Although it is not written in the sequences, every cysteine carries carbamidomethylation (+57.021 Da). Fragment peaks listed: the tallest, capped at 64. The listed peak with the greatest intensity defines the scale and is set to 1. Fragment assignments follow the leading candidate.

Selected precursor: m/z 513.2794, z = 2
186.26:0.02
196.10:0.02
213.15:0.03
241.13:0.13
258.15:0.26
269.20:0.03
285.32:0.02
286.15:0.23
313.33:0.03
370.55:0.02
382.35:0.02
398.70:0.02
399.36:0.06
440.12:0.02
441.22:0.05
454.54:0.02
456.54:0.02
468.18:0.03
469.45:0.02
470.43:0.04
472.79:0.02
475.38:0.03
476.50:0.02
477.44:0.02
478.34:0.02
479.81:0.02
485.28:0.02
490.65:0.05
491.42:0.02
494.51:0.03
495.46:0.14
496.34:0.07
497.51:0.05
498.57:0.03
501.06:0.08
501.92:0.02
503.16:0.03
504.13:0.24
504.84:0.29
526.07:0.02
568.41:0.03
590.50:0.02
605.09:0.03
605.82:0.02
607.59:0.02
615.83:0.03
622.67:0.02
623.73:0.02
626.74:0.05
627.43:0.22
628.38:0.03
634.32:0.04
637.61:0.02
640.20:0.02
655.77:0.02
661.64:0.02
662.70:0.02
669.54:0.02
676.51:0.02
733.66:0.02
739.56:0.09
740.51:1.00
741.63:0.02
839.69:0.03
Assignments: 313.33 y3 +SAK[Label:13C(6)15N(2)]; 627.43 y6 +GEQ; 740.51 y7 +L; 839.69 y8 +V; 286.15 b2 +WV; 399.36 b3 +L; 258.15 a2; 504.13 parent-H2O++; 628.38 y6 M+1; 741.63 y7 M+1
Interpretation: WVLGEQSAK[Label:13C(6)15N(2)]
Assignment confidence: 0.99
Precursor mass error: +0.9 ppm; Cleavages seen: 4 of 8; From protein: Chromosome partition protein Smc (smc, A0A0H3K892); Precursor neutral mass: 1024.544 Da

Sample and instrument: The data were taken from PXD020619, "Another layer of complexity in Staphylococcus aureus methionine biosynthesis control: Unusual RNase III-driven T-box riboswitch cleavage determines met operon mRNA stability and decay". The biological material was derived from Staphylococcus aureus subsp. aureus str. Newman. Proteolysis was carried out with trypsin. Dissociation method: CID. Fragment m/z values are accurate only to about 0.5.